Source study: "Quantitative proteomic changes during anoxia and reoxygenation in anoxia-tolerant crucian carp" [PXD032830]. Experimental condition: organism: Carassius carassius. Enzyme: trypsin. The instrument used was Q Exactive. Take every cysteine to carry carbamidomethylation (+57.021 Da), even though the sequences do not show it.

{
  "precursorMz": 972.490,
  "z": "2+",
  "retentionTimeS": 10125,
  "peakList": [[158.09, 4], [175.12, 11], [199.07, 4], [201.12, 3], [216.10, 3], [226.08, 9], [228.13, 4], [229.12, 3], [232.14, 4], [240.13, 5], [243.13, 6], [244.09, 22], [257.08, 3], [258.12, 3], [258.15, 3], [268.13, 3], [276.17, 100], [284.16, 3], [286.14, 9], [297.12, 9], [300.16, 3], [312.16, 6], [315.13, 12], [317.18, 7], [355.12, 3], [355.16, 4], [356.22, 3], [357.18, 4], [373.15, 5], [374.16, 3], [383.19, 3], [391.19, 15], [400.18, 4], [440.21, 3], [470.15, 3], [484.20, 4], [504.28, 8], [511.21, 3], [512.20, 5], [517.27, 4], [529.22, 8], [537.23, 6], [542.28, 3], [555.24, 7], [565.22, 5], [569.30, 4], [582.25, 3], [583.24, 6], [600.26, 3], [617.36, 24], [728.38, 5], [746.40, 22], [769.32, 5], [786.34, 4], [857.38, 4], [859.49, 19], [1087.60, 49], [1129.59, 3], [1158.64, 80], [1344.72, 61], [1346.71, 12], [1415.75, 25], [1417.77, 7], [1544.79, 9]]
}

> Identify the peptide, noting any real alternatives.
- DGLNEAWADLLELIDTR (99%)

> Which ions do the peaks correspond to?
276.17 y2, 1158.64 y10, 1344.72 y11, 1087.60 y9, 1415.75 y12, 617.36 y5, 746.40 y6, 244.09 int(NE), 859.49 y7, 391.19 y3, 315.13 int(NEA), 175.12 y1, 226.08 int(NE-H2O), 286.14 b3, 1544.79 y13, 297.12 int(NEA-H2O), 529.22 b5, 504.28 y4, 583.24 b6-NH3, 243.13 int(LE), 512.20 b5-NH3, 373.15 int(WAD), 769.32 b7-NH3, 857.38 b8, 228.13 int(LN), 357.18 int(LNE), 158.09 y1-NH3, 400.18 b4, 786.34 b7, 374.16 y3-NH3, 356.22 int(LLE), 258.15 a3, 216.10 int(NE-CO), 229.12 int(DL), 582.25 b6-H2O, 300.16 int(ADL), 258.12 int(AW), 511.21 b5-H2O, 268.13 b3-H2O, 600.26 b6, 201.12 int(DL-CO)

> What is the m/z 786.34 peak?
m/z: 786.34 | Ion: b7 | Description: the first 7 residues (DGLNEAW), charge 1+

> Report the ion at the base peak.
Ion y2 is the peak at m/z 276.17: the last 2 residues (TR), charge 1+.

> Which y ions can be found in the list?
y1, y2, y3, y4, y5, y6, y7, y9, y10, y11, y12 and y13.